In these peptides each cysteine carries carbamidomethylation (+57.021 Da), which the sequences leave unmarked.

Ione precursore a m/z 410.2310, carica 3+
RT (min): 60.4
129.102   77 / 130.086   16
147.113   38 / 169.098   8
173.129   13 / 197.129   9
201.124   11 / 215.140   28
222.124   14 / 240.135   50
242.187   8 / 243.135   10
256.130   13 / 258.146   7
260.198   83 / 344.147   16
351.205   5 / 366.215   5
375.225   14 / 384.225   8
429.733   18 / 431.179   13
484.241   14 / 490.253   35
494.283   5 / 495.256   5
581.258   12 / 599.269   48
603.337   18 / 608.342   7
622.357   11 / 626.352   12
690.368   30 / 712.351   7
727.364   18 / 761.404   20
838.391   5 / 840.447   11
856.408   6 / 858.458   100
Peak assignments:
y1 +K	147.113
y2 +I	260.198
y3 +D	375.225
y4 +D	490.253
y5 +L	603.337
y6 +S	690.368
y7 +A	761.404
y8 +P	858.458
y8^2+	429.733
b2 +LE	243.135
b6	626.352
y1-H2O	129.102
y1-NH3	130.086
y2-H2O	242.187
y8-H2O	840.447
b6-H2O	608.342
a2	215.140
int(PA)	169.098
int(SL-CO)	173.129
int(SL)	201.124
int(EK-H2O)	240.135
int(PAS)	256.130
int(EK)	258.146
int(LDD)	344.147
int(KPAS)	384.225
int(SLDD)	431.179
int(PASLD)	484.241
int(PASLDD)	599.269
Candidate: LEKPASLDDIK
Estimated probability: 99%
Elemental formula: C54H93N13O19; Mass error: +0.1 ppm

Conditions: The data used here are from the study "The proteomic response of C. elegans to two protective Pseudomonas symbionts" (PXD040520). Organism: Caenorhabditis elegans. Sample details: material: whole body; genotype: wild type; treatment: Escherichia coli OP50 (control); time: 12 h post L4 (young adult); medium: peptone-free medium plates. Proteolytic enzyme: trypsin. Fragment spectra were generated by HCD and measured on Orbitrap Fusion Lumos.